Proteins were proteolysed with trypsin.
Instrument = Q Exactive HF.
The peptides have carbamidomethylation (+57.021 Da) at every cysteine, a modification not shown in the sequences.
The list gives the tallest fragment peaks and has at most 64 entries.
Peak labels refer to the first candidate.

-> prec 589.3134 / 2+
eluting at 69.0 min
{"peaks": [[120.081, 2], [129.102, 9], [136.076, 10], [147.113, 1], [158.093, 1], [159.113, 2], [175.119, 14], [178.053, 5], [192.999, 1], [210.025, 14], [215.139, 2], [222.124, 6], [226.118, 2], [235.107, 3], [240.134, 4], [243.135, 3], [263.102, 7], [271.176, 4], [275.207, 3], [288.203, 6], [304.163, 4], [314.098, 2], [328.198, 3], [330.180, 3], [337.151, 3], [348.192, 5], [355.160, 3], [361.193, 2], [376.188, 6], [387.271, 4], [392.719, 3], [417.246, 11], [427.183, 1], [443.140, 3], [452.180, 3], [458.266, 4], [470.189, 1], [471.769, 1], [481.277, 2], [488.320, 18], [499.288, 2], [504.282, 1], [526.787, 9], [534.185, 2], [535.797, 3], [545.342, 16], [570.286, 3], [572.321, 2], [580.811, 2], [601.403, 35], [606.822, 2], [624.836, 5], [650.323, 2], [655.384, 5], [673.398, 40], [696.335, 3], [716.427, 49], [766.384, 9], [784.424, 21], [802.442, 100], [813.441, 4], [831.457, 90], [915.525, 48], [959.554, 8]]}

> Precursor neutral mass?
Result 1176.612 Da; calc: (m/z − 1.00728) × 2.

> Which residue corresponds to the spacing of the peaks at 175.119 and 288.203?
Gap of 113.084 observed, consistent with residue mass 113.084 for leucine or isoleucine (L/I).

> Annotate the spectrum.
[(175.119, "y1 +R"), (288.203, "y2 +L"), (387.271, "y3 +V"), (488.320, "y4 +T"), (601.403, "y5 +L"), (716.427, "y6 +D"), (831.457, "y7 +D"), (959.554, "y8 +K"), (158.093, "y1-NH3"), (271.176, "y2-NH3"), (813.441, "y7-H2O"), (471.769, "y8-NH3(2+)"), (337.151, "b6-NH3(2+)")]

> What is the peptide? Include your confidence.
SMKDDLTVLR
ID confidence: 99%

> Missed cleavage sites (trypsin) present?
1 altogether: after K3.

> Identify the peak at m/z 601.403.
Ion: y5. m/z: 601.403. Corresponds to the last 5 residues (LTVLR), charge 1+.